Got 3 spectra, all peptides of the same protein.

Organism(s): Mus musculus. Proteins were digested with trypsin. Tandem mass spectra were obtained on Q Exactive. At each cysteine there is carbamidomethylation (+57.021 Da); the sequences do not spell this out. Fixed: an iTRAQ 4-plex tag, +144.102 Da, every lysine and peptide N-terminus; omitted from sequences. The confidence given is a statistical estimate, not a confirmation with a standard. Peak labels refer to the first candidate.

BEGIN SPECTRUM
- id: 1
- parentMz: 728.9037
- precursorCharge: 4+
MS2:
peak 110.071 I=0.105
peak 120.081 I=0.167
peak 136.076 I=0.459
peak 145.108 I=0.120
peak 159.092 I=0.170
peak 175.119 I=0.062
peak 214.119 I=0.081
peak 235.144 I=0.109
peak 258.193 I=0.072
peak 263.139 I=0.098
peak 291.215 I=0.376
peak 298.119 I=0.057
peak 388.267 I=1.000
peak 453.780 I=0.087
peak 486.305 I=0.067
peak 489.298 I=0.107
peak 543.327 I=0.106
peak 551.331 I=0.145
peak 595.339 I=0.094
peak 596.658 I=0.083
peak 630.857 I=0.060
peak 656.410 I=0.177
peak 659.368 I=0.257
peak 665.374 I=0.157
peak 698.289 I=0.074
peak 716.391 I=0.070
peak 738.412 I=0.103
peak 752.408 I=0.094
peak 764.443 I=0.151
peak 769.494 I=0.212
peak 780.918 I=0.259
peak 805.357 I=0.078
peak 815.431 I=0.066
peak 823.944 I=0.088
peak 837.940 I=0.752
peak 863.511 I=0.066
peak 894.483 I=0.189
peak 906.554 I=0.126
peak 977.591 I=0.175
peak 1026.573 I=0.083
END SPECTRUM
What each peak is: Imm-H (110.071); Imm-Y (136.076); whole tag (145.108); Imm-W (159.092); internal VN (214.119); internal VY-CO (235.144); b1+ (258.193); internal VY (263.139); y1+ (291.215); y2+ (388.267); b7++ (453.780); b3+ (486.305); b8++ (489.298); b4+ (543.327); y3+ (551.331); b10++ (595.339); b11++ (630.857); b5+ (656.410); b12++ (659.368); y4+ (665.374); b13++ (752.408); y5+ (764.443); b6+ (769.494); b14++ (780.918); b15++ (837.940); y6+ (863.511); b16++ (894.483); b7+ (906.554); b8+ (977.591); y7+ (1026.573)
Proposed sequence: LVEGILHAPDAGWGNLVYVVNYPK
Probability: 99%

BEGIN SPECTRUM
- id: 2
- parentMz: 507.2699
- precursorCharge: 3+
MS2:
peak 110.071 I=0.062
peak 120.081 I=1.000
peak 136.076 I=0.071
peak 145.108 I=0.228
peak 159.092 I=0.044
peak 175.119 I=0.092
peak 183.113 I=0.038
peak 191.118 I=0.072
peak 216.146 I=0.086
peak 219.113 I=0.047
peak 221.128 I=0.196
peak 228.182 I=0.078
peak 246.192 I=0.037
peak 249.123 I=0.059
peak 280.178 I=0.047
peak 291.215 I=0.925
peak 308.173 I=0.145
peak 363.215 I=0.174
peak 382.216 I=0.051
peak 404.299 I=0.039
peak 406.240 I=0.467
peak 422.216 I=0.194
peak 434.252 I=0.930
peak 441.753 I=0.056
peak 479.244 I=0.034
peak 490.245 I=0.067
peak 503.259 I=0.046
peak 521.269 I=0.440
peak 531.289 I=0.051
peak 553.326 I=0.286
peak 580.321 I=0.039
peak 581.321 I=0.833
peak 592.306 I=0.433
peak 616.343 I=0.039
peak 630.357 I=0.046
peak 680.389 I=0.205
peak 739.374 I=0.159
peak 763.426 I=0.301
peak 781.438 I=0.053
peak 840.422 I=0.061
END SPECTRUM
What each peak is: Imm-F (120.081); whole tag (145.108); internal FA-CO (191.118); b1+ (216.146); internal FA (219.113); internal TF-CO (221.128); internal TF (249.123); y1+ (291.215); b2+ (363.215); y2+ (406.240); b3+ (434.252); y3-H2O+ (503.259); y3+ (521.269); a4+ (553.326); b4+ (581.321); y4+ (592.306); b5+ (680.389); y5+ (739.374); b6-H2O+ (763.426); b6+ (781.438); y6+ (840.422)
Proposed sequence: AFAFVTFADDK
Probability: 99%

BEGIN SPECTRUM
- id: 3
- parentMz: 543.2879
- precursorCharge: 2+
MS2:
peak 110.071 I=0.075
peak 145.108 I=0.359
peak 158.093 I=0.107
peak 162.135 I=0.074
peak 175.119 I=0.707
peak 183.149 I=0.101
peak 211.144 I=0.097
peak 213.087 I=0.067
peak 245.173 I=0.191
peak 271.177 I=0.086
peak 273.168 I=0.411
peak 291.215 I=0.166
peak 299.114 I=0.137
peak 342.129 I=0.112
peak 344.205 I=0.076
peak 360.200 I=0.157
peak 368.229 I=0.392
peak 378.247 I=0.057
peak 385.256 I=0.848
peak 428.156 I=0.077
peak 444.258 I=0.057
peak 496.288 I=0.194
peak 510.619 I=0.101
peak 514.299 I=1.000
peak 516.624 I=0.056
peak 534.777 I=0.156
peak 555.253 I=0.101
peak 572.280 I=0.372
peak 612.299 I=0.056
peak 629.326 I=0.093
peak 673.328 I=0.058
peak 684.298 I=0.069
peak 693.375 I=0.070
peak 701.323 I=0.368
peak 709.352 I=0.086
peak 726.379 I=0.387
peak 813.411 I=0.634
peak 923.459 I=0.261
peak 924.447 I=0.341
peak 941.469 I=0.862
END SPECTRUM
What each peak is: whole tag (145.108); y1-NH3+ (158.093); y1+ (175.119); internal PL-CO (183.149); internal PL (211.144); internal PD (213.087); a1+ (245.173); y2-NH3+ (271.177); b1+ (273.168); internal PDE (342.129); b2+ (360.200); y3-NH3+ (368.229); y3+ (385.256); y4-H2O+ (496.288); y4+ (514.299); precursor-NH3++ (534.777); b4-NH3+ (555.253); b4+ (572.280); y5-NH3+ (612.299); y5+ (629.326); a5+ (673.328); b5-NH3+ (684.298); b5+ (701.323); y6-NH3+ (709.352); y6+ (726.379); y7+ (813.411)
Proposed sequence: QSPDEPLR
Probability: 99%

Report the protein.
TAR DNA-binding protein 43 (Tardbp, Q921F2).

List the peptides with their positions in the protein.
LVEGILHAPDAGWGNLVYVVNYPK (56-79), QSPDEPLR (182-189), AFAFVTFADDK (228-238).

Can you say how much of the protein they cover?
43/414 residues (10%).